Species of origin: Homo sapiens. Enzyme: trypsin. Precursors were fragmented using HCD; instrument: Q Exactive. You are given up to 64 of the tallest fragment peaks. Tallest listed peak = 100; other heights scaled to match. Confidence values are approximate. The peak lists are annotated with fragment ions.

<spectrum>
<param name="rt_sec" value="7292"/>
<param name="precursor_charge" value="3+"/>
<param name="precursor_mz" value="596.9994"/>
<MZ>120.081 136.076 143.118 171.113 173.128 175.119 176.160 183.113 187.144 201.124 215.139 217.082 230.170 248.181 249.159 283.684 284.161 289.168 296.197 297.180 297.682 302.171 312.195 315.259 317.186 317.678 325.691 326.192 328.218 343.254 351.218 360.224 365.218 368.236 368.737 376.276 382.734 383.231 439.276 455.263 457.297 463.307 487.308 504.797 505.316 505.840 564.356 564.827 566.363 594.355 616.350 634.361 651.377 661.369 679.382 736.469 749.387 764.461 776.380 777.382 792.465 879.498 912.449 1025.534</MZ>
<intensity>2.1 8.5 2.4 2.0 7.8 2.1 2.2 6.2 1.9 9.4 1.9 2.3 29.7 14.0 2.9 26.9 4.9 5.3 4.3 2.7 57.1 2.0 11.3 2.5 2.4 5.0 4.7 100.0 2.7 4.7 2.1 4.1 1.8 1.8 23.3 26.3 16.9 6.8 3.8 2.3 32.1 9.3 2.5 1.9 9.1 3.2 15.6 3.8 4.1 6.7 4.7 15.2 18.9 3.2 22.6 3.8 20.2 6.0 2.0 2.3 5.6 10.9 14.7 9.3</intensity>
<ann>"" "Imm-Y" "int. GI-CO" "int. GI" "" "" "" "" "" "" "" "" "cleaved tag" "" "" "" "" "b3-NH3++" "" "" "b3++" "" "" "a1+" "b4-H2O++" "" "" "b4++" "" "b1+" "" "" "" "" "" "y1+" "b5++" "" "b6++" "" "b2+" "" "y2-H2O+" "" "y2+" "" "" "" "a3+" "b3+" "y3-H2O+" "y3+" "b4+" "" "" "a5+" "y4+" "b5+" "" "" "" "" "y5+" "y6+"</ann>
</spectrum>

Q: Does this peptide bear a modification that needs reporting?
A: Yes, modified as follows: a TMT 6/10/11-plex tag on the N-terminus and a TMT 6/10/11-plex tag on K11.

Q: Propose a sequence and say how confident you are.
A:
- (tmt)-INHGILYDEEK(tmt) (confident)

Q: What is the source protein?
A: Complement factor H-related protein 1 (CFHR1, Q03591), residues 28 to 38; it is shared, with other genes numbering 1.

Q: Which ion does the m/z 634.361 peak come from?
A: m/z 634.361 is identified as y3+, representing the last 3 residues (EEK), charge 1+.